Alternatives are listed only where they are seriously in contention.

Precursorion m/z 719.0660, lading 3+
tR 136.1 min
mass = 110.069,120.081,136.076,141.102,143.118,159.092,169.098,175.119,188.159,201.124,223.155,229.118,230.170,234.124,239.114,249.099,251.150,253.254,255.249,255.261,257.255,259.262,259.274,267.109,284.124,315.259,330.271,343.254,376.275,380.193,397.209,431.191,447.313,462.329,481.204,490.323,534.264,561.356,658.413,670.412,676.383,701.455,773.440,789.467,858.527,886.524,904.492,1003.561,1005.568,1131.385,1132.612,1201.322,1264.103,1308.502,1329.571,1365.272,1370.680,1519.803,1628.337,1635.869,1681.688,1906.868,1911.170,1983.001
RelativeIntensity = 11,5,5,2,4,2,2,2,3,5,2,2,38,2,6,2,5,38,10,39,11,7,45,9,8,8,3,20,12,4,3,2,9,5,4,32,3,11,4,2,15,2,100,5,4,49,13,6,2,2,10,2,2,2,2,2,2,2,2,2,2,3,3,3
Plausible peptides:
1) (+229.16)-IFPADLHEVDIDNAK(+229.16) - confident, 99%
PTMs: a TMT 6/10/11-plex tag on the N-terminus and a TMT 6/10/11-plex tag on K15
Formula: C92[13C]8H157N21[15N]2O29
Precursor error: +1.6 ppm
Intensity explained: 65%
Bond coverage: 13 of 14
Protein: Band 7 domain-containing protein (MGAL_10B070312, A0A8B6CV33)
Organism: Mytilus galloprovincialis
Peak annotations:
120.08 imm. F
141.10 internal PA-CO
169.10 internal PA
201.12 internal DL-CO
223.16 internal LH-CO
229.12 internal DL
230.17 intact tag
239.11 internal HE-CO
249.10 internal HE-H2O
251.15 internal LH
267.11 internal HE
284.12 internal PAD
315.26 a1
343.25 b1
376.28 y1
380.19 internal LHE
397.21 internal PADL
431.19 internal FPAD
447.31 y2
462.33 a2
481.20 internal HEVD
490.32 b2
534.26 internal PADLH
561.36 y3
658.41 b4
676.38 y4
773.44 b5
789.47 y5
858.53 a6
886.52 b6
904.49 y6
1003.56 y7
1005.57 b7-H2O
1132.61 y8

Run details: The sample was sourced from Mytilus galloprovincialis. Sample details: run type: fraction series; material: hemocytes; tmt mix: 5 control and 5 Vibrio splendidus infected pools; fraction: high pH fraction 5. The digestion used trypsin. Measured on LTQ Orbitrap Elite.